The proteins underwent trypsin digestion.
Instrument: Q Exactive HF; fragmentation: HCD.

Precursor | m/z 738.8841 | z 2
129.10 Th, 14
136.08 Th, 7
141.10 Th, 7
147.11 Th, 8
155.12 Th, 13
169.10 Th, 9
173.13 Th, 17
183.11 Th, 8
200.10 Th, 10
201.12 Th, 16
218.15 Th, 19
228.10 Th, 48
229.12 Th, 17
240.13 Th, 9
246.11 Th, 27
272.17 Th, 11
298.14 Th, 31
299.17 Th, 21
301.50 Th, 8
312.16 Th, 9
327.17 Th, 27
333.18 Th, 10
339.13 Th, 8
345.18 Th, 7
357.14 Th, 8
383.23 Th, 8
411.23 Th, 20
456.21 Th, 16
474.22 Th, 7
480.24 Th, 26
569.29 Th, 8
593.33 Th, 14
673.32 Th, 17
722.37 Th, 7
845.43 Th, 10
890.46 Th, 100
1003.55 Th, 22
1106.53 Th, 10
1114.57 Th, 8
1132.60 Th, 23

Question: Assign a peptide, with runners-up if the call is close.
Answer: SGTVELPAEIFDAK
P(correct): 99%
Next best: nothing close

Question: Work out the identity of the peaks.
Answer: y1-H2O 129.10 | internal PA-CO 141.10 | y1 147.11 | internal PA 169.10 | y2-NH3 201.12 | y2 218.15 | b3-H2O 228.10 | internal VE 229.12 | b3 246.11 | internal PAE 298.14 | b4-H2O 327.17 | y3 333.18 | b4 345.18 | b5-H2O 456.21 | b5 474.22 | y4 480.24 | b6-H2O 569.29 | y5 593.33 | internal PAEIFD 673.32 | y6 722.37 | y8 890.46 | y9 1003.55 | y10-H2O 1114.57 | y10 1132.60